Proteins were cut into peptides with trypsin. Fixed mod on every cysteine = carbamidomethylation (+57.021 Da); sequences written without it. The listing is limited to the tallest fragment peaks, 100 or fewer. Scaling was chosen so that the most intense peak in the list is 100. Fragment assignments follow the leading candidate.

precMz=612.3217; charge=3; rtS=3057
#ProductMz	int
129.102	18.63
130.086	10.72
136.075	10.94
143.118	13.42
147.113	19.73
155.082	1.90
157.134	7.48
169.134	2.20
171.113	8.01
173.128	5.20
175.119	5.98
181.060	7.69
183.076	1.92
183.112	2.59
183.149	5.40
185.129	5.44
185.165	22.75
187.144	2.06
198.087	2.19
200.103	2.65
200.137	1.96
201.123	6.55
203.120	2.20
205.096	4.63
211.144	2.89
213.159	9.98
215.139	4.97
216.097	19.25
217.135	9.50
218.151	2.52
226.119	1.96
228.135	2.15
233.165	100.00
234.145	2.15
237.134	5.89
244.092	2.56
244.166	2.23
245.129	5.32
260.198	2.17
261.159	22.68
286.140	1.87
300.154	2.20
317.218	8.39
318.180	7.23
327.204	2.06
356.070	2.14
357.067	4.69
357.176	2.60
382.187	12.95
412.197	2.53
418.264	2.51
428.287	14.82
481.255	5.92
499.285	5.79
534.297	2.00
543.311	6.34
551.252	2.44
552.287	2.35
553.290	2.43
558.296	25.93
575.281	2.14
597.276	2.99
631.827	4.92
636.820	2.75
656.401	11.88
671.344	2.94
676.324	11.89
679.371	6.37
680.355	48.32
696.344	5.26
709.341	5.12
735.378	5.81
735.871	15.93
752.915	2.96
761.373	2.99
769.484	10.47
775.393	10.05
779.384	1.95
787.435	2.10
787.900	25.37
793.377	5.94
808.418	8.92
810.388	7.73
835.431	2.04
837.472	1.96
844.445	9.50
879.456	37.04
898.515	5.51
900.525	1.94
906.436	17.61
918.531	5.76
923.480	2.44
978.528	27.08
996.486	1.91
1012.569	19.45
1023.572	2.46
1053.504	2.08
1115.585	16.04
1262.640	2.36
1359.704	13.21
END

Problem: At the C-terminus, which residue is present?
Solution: K, that is, lysine.

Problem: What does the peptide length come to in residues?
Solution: The peptide has 16 residues.

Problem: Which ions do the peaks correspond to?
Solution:
  233.165 a2
  680.355 y12^2+
  879.456 y8
  978.528 y9
  558.296 y10^2+
  787.900 y14^2+
  261.159 b2
  147.113 y1
  216.097 SQ internal
  129.102 y1-18
  1115.585 y10
  735.871 y13-17^2+
  143.118 VA-28 internal
  1359.704 y12
  382.187 PFH internal
  130.086 y1-17
  217.135 PF-28 internal
  844.445 y15^2+
  808.418 y7
  317.218 y3
  171.113 VA internal
  201.123 y4-17^2+
  679.371 y6
  481.255 y9-17^2+
  237.134 HV internal
  735.378 y13-18^2+
  245.129 PF internal
  709.341 b12^2+
  631.827 y11^2+
  671.344 y12-18^2+
  244.092 EN internal
  418.264 y4
  1262.640 y11
  300.154 VAE internal
  198.087 SQ-18 internal
  260.198 y2
  835.431 y15-18^2+
  226.119 QP internal
  779.384 b14-18^2+

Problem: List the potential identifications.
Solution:
1. FLSQPFHVAENFTGIK 0.99
Probably mixed in: LVNELLDPIAK, 2+, precursor 612.86. Ions: b2 213.159, y2 218.151, b3 327.204, y4 428.287, y5 543.311, y6 656.401, y7 769.484, y9 1012.569